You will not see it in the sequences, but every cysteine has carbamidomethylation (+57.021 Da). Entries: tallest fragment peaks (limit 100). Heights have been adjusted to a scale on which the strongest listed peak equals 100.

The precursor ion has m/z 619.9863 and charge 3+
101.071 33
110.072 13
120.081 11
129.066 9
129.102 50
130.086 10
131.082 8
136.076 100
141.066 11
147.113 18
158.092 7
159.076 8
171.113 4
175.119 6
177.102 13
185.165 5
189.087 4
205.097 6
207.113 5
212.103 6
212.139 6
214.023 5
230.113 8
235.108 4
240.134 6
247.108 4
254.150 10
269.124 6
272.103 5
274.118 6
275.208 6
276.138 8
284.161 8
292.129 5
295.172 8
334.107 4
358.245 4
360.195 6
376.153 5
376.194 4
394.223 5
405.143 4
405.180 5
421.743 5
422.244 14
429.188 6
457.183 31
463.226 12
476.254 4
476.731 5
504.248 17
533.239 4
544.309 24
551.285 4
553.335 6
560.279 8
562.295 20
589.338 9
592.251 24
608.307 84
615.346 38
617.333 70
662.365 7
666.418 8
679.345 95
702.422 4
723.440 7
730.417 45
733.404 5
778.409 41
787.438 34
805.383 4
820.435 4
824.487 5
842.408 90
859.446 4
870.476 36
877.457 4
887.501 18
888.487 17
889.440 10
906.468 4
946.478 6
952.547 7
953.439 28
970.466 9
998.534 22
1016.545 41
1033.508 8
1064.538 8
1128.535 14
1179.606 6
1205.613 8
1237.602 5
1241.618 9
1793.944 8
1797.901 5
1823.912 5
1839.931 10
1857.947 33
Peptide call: KEM[Oxidation]VILGTQYAGEM[Oxidation]KK
Reliability: 0.99
PTMs: oxidation on M3 and oxidation on M14
Formula: C80H136N20O26S2
Calculated mass: 1856.9376 Da
Matched intensity: 77%
Measured neutral mass: 1856.937 Da
Order taken from the database: K1-M3
Peaks accounted for: Y immonium at 136.076 | y6 at 679.345 | y7 at 842.408 | y5 at 608.307 | b5 at 617.333 | y1-H2O at 129.102 | b6 at 730.417 | y7-CH4SO at 778.409 | b9 at 1016.545 | y6-CH4SO at 615.346 | b8-H2O at 870.476 | b7 at 787.438 | Q immonium at 101.071 | precursor at 1857.947 | y8-NH3 at 953.439 | y5-CH4SO at 544.309 | b9-H2O at 998.534 | y1 at 147.113 | b8 at 888.487 | b4 at 504.248 | y3 at 422.244 | y10 at 1128.535 | int. GT-H2O at 141.066 | y1-NH3 at 130.086 | a5 at 589.338 | y8 at 970.466 | int. AG at 129.066 | y11 at 1241.618 | b6-CH4SO at 666.418 | int. GT at 159.076 | int. TQ at 230.113 | int. GT-CO at 131.082 | y10-CH4SO at 1064.538 | int. M[Oxidation]K at 276.138 | b7-CH4SO at 723.440 | b9-CH4SO at 952.547 | b10 at 1179.606 | y2 at 275.208 | b2-H2O at 240.134 | b5-CH4SO at 553.335 | int. TQ-H2O at 212.103 | int. M[Oxidation]VI at 360.195 | y8-H2O(2+) at 476.731 | b7(2+) at 394.223 | b8-CH4SO at 824.487 | int. QY at 292.129 | int. YA-CO at 207.113 | b3 at 405.180 | int. EM[Oxidation]V at 376.153 | a6 at 702.422 | a4 at 476.254 | y3-CH4SO at 358.245 | int. GEM[Oxidation] at 334.107 | int. AGEM[Oxidation] at 405.143 | int. YA at 235.108 | y4 at 551.285 | int. LG at 171.113 | y8-CH4SO at 906.468

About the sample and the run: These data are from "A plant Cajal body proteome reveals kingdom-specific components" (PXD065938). The sample was sourced from Nicotiana benthamiana. For digestion, trypsin was used. The peak lists were processed by MaxQuant, which moves fragments of known charge to their 1+ m/z.